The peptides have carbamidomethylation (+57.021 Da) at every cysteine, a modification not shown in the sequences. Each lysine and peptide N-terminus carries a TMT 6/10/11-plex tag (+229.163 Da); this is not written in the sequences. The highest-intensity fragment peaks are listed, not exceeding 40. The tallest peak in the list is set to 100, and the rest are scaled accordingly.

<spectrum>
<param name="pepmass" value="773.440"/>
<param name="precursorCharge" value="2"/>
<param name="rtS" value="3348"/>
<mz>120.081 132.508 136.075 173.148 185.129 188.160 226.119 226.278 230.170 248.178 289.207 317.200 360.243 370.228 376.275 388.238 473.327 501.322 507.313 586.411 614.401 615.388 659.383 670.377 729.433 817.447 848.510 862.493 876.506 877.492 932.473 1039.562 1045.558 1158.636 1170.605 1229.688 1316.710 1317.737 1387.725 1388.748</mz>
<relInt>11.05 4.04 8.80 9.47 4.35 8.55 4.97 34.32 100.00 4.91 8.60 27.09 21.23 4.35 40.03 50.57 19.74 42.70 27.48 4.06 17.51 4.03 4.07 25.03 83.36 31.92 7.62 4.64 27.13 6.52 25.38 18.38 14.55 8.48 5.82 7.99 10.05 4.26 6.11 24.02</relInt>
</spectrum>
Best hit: SALLDFYMK (confidence 99%)
PTMs: only the fixed ones
Formula: C67[13C]8H118N12[15N]2O18S
Calculated mass: 1544.8678 Da
Backbone bonds with an ion: 8 of 8
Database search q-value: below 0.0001
Source protein: Stalled ribosome sensor GCN1 (GCN1, Q92616)
Residues the ladder does not order: none
Interpreted peaks: [(120.08, "immonium F"), (136.08, "immonium Y"), (185.13, "int. AL"), (230.17, "intact tag"), (289.21, "a(1)"), (317.20, "b(1)"), (360.24, "a(2)"), (370.23, "b(2)-H2O"), (376.28, "y(1)"), (388.24, "b(2)"), (473.33, "a(3)"), (501.32, "b(3)"), (507.31, "y(2)"), (586.41, "a(4)"), (614.40, "b(4)"), (670.38, "y(3)"), (729.43, "b(5)"), (817.45, "y(4)"), (848.51, "a(6)"), (876.51, "b(6)"), (932.47, "y(5)"), (1039.56, "b(7)"), (1045.56, "y(6)"), (1158.64, "y(7)"), (1170.61, "b(8)"), (1229.69, "y(8)")]

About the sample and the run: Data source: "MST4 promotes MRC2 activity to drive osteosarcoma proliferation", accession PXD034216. The sample derives from Homo sapiens. Conditions of this sample: strain: SaOS-2; material: osteosarcoma cells; tmt mix: MST4 overexpression and empty vector control, three replicates each. Cleavage enzyme: trypsin. The instrument in this experiment was Orbitrap Fusion; ions were fragmented by HCD.